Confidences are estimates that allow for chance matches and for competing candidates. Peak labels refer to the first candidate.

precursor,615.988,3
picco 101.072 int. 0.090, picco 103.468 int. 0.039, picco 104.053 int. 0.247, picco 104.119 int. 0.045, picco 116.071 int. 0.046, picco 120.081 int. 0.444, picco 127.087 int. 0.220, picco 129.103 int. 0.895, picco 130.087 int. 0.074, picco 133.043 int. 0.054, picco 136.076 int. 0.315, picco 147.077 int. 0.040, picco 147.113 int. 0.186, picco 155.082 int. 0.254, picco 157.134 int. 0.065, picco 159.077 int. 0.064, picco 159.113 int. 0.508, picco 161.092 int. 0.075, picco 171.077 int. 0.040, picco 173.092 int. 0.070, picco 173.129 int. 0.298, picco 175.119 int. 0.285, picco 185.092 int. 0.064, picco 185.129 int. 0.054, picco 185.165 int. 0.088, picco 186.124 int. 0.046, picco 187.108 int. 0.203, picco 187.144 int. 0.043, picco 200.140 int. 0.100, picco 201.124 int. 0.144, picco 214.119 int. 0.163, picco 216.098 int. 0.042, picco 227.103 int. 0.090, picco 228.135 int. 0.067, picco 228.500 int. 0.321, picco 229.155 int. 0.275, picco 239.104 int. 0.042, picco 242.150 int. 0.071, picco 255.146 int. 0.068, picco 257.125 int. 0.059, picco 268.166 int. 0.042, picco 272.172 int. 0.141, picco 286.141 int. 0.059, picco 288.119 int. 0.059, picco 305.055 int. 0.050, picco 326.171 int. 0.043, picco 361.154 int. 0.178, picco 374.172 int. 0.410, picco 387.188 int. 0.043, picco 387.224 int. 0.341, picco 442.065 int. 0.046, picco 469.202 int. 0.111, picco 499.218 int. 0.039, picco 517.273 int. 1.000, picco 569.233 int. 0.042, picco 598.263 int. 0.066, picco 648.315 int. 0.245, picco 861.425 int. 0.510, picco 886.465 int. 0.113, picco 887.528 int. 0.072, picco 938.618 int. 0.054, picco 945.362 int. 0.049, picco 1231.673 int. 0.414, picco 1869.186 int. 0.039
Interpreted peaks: 104.053 -> immonium M; 159.113 -> a(2); 175.119 -> y(1); 187.108 -> b(2); 517.273 -> y(5); 648.315 -> y(6); 861.425 -> y(8); 886.465 -> b(8)
Best match: SVNKELNTVNVMPSASR - good, 90%
Modifications: none | Monoisotopic mass: 1844.9414 Da | Backbone bonds with an ion: 6 of 16 | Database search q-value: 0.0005 | From protein: Cullin-7 (Cul7, Q8VE73) | Position in protein: 894-910 | Observed mass: 1844.942 Da

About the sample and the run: In terms of species, the sample is from Mus musculus. Protease: trypsin. The instrument in this experiment was Q Exactive HF. Multiply charged fragments may be listed at their singly charged m/z, since the data were charge-deconvoluted.